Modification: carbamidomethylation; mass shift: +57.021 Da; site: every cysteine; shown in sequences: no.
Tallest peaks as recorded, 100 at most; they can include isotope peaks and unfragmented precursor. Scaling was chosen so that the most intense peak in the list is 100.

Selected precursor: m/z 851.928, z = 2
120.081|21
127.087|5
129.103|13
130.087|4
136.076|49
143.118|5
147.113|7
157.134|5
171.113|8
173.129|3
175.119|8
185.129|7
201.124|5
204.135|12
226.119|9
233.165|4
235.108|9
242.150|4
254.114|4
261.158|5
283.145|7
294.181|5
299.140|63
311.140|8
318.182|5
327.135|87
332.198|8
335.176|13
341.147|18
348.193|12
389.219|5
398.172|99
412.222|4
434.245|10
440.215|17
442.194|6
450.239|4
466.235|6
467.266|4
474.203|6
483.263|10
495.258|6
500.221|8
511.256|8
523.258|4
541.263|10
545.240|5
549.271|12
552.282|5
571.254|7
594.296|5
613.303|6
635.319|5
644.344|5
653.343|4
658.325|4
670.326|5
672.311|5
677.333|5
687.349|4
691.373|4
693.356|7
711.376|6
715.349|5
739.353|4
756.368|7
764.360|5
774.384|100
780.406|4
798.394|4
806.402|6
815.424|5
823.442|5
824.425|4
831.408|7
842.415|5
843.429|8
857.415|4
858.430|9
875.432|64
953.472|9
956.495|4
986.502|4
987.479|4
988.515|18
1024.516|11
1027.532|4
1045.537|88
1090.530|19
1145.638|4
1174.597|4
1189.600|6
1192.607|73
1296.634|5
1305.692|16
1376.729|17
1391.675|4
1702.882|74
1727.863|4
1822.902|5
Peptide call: YYALFGITPQDVMGK (99%)
PTMs: none; Cleavages seen: 13 of 14; Source protein: SEC-C domain-containing protein (HWQ14_16325, A0A7H8UI14); Location: 729-743; Taxon: Enterobacter cloacae; Precursor neutral mass: 1701.841 Da; Residues whose order the peaks leave open: none
Fragment assignments: 147.113 is y1; 204.135 is y2; 335.176 is y3; 434.245 is y4; 549.271 is y5; 677.333 is y6; 774.384 is y7; 875.432 is y8; 988.515 is y9; 1045.537 is y10; 1192.607 is y11; 1305.692 is y12; 653.343 is y12^2; 1376.729 is y13; 327.135 is b2; 398.172 is b3; 511.256 is b4; 658.325 is b5; 715.349 is b6; 129.103 is y1-H2O; 130.087 is y1-NH3; 756.368 is y7-H2O; 857.415 is y8-H2O; 1027.532 is y10-H2O; 1174.597 is y11-H2O; 644.344 is y12-H2O^2; 299.140 is a2; 483.263 is a4; 687.349 is a6; 143.118 is GI-CO internal; 157.134 is AL-CO internal; 171.113 is GI internal; 185.129 is AL internal; 226.119 is PQ internal; 233.165 is LF-CO internal; 235.108 is YA internal; 261.158 is LF internal; 318.182 is LFG internal; 332.198 is ALF internal; 341.147 is PQD internal; 348.193 is YAL internal; 389.219 is ALFG internal; 440.215 is PQDV internal; 442.194 is TPQD internal; 474.203 is QDVM internal; 571.254 is PQDVM internal; 120.081 is immonium F; 136.076 is immonium Y

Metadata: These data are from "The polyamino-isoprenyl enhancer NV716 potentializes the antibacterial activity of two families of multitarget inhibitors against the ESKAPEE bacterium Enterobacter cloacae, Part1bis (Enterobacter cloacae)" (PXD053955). The specimen is from Enterobacter cloacae. Experimental condition: strain: ATCC 23355; material: cell lysate; extract: streptavidin enrichment of click-labelled proteins. Enzymatic digestion was performed using trypsin. Instrument used: Q Exactive Plus. Fragment peaks have been charge-reduced to 1+ wherever their charge could be determined.